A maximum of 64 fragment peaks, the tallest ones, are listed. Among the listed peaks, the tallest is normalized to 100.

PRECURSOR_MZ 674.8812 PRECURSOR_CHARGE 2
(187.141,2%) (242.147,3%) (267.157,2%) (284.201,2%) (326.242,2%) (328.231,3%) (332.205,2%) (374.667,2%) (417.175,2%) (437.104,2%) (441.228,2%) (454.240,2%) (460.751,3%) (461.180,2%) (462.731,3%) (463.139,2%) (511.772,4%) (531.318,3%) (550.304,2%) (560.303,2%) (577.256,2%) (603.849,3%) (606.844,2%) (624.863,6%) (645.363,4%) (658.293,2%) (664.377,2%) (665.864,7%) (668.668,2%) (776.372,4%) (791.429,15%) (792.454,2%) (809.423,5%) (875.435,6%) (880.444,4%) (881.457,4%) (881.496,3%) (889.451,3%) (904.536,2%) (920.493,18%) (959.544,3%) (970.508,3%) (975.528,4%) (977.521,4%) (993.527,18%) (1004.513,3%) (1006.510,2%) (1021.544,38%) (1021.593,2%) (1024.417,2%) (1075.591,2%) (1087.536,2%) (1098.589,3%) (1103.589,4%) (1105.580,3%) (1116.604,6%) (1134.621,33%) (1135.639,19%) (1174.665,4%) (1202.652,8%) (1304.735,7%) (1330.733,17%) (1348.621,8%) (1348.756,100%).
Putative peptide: TLLTQFRDQVK, 0.99
Mods: none | Monoisotopic mass: 1347.7510 Da | Error: -2.4 ppm | Bond coverage: 7 of 10 | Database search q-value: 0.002 | Taxon: Escherichia coli | Residues the ladder does not order: T1-L2, Q5-F6, R7-D8
Identified fragments: 187.141 (a2), 460.751 (y7++), 645.363 (y5), 920.493 (y7), 975.528 (b8), 1004.513 (y8-NH3), 1021.544 (y8), 1075.591 (a9), 1103.589 (b9), 1116.604 (y9-H2O), 1134.621 (y9), 1174.665 (a10), 1202.652 (b10), 1348.756 (parent)

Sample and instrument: Species listed for the study: Saccharomyces cerevisiae and Escherichia coli str. K-12 substr. W3110. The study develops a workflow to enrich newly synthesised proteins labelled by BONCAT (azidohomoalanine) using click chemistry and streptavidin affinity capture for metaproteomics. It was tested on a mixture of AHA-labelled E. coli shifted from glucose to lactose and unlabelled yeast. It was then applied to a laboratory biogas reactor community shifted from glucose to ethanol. Sample conditions: extract: newly synthesised protein eluate (amino acid-blocked streptavidin beads). Digestion of the proteins employed trypsin. Analysis was carried out on Bruker Daltonics timsTOF series.